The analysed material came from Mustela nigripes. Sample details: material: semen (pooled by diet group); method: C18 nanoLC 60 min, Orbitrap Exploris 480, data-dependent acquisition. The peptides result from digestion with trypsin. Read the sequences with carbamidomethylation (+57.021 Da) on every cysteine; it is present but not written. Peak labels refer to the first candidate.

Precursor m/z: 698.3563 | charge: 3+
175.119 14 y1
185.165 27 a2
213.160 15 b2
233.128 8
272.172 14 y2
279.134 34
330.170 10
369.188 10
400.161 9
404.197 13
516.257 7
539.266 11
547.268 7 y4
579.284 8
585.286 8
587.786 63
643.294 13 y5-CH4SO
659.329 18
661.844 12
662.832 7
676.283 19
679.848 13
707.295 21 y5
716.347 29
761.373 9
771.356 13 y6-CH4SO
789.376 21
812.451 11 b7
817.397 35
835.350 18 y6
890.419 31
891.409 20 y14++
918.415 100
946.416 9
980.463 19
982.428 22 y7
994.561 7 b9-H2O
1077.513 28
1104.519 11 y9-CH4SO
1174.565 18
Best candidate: LVVDKQEISVFQCM[+15.9949]QPR
Match confidence: 99%
Chemical formula: C90H149N25O28S2; Calculated monoisotopic mass: 2092.0445 Da; Error: +1.2 ppm; Protein match: Glyceraldehyde-3-phosphate dehydrogenase, testis-specific (GAPDHS, M3Y5V4); Order not shown by the fragments: L1-V2, D4-E7, I8-V10, M14-Q15